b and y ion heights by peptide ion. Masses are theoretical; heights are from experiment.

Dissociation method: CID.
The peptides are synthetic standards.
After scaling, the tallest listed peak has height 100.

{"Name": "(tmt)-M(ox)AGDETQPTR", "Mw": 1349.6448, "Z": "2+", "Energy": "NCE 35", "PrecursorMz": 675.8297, "data": [[602.33, 40, "y5"], [620.29, 60, "b4"], [731.37, 100, "y6"], [749.33, 20, "b5"], [978.44, 20, "b7"]]}

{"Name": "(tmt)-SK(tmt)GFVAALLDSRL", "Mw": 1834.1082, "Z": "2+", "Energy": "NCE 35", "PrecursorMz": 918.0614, "data": [[358.72, 1, "y6^2+"], [375.24, 48, "y3"], [490.26, 4, "y4"], [524.83, 11, "b6^2+"], [560.35, 22, "b7^2+"], [603.35, 2, "y5"], [616.89, 18, "b8^2+"], [673.43, 9, "b9^2+"], [674.46, 8, "b2"], [716.43, 4, "y6"], [730.95, 18, "b10^2+"], [731.48, 13, "b3"], [759.96, 4, "y12^2+"], [774.46, 4, "b11^2+"], [787.47, 11, "y7"], [852.51, 36, "b12^2+"], [858.50, 8, "y8"], [878.55, 11, "b4"], [957.57, 4, "y9"], [977.62, 12, "b5"], [1048.66, 11, "b6"], [1104.64, 2, "y10"], [1119.69, 11, "b7"], [1161.66, 11, "y11"], [1232.78, 12, "b8"], [1345.86, 9, "b9"], [1460.89, 100, "b10"], [1518.92, 2, "y12"], [1547.92, 2, "b11"]]}

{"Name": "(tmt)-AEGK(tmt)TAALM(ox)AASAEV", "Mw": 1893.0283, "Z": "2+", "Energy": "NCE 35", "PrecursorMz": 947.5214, "data": [[301.21, 2, "b1"], [430.25, 7, "b2"], [487.27, 1, "b3"], [544.33, 11, "b7^2+"], [600.87, 26, "b8^2+"], [674.39, 20, "b9^2+"], [709.91, 24, "b10^2+"], [745.43, 43, "b11^2+"], [788.94, 43, "b12^2+"], [807.39, 1, "y8"], [824.46, 24, "b13^2+"], [844.53, 7, "b4"], [888.98, 100, "b14^2+"], [1016.61, 8, "b6"], [1087.65, 12, "b7"], [1200.74, 15, "b8"], [1347.77, 5, "b9"], [1418.81, 1, "b10"], [1464.79, 2, "y13"], [1489.84, 2, "b11"]]}

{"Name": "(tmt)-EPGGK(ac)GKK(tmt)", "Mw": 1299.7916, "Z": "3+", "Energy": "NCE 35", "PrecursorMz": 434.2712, "data": [[188.64, 2, "y1^2+"], [252.69, 11, "y2^2+"], [281.20, 15, "y3^2+"], [359.21, 82, "b1"], [366.25, 15, "y4^2+"], [370.71, 11, "b5^2+"], [376.28, 100, "y1"], [394.76, 17, "y5^2+"], [399.22, 12, "b6^2+"], [423.27, 35, "y6^2+"], [456.27, 2, "b2"], [463.27, 9, "b7^2+"], [471.80, 86, "y7^2+"], [504.37, 24, "y2"], [513.29, 9, "b3"], [561.39, 37, "y3"], [570.31, 9, "b4"], [731.50, 2, "y4"], [740.41, 10, "b5"], [797.44, 10, "b6"]]}

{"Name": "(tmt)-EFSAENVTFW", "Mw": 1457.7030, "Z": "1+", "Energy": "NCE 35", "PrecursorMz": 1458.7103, "data": [[506.28, 6, "b2"], [593.31, 9, "b3"], [664.35, 11, "b4"], [793.39, 31, "b5"], [795.37, 2, "y6"], [907.44, 63, "b6"], [1006.50, 100, "b7"], [1100.50, 4, "y9"], [1107.55, 57, "b8"], [1254.62, 58, "b9"]]}

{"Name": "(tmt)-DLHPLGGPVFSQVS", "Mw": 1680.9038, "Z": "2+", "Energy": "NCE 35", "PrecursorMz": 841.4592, "data": [[345.20, 22, "b1"], [458.28, 12, "b2"], [460.26, 7, "b7^2+"], [508.79, 3, "b8^2+"], [558.32, 21, "b9^2+"], [567.28, 13, "y5"], [595.34, 54, "b3"], [631.86, 30, "b10^2+"], [666.35, 25, "y6"], [669.36, 2, "y13^2+"], [675.37, 21, "b11^2+"], [692.39, 3, "b4"], [739.40, 100, "b12^2+"], [763.40, 6, "y7"], [788.94, 94, "b13^2+"], [805.48, 28, "b5"], [820.42, 7, "y8"], [862.50, 12, "b6"], [877.44, 5, "y9"], [919.52, 13, "b7"], [1016.57, 1, "b8"], [1087.58, 32, "y11"], [1115.64, 17, "b9"], [1224.64, 2, "y12"], [1262.71, 6, "b10"], [1337.72, 10, "y13"], [1349.74, 2, "b11"]]}

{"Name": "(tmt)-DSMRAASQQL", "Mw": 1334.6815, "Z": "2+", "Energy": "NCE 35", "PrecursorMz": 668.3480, "data": [[260.16, 7, "y2"], [387.22, 7, "y7^2+"], [388.22, 17, "y3"], [431.23, 7, "b6^2+"], [475.25, 7, "y4"], [538.77, 23, "b8^2+"], [546.29, 3, "y5"], [563.27, 10, "b3"], [602.80, 100, "b9^2+"], [617.33, 7, "y6"], [719.37, 7, "b4"], [773.43, 20, "y7"], [790.41, 3, "b5"], [861.45, 7, "b6"], [948.48, 3, "b7"], [1076.54, 10, "b8"]]}

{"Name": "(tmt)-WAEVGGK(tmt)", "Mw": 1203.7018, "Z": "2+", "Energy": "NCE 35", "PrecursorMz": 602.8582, "data": [[376.28, 37, "y1"], [395.24, 1, "y6^2+"], [416.25, 52, "b1"], [433.30, 18, "y2"], [487.29, 47, "b2"], [490.32, 100, "y3"], [589.39, 75, "y4"], [616.33, 82, "b3"], [715.40, 54, "b4"], [718.43, 49, "y5"], [772.42, 18, "b5"], [789.47, 95, "y6"], [829.44, 6, "b6"]]}